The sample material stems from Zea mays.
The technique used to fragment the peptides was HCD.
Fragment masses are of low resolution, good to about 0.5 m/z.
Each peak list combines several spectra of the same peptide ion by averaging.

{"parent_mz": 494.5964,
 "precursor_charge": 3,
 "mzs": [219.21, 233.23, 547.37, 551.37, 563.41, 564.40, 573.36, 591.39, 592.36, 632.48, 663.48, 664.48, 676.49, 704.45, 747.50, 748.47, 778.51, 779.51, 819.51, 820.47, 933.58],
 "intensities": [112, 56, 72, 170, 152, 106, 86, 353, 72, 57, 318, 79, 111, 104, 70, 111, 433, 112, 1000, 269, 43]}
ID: AFRDTIDLFVER
Est. probability: 0.90
Molecular formula: C67H104N18O20; Theoretical neutral mass: 1480.7674 Da; Matched intensity: 84%
Fragment assignments: 219.21: b2, 563.41: a5, 573.36: b5-H2O, 591.39: b5, 592.36: b5 isotope, 632.48: y10(2+), 663.48: y5, 664.48: y5 isotope, 676.49: a6, 704.45: b6, 778.51: y6, 779.51: y6 isotope, 819.51: b7, 820.47: b7 isotope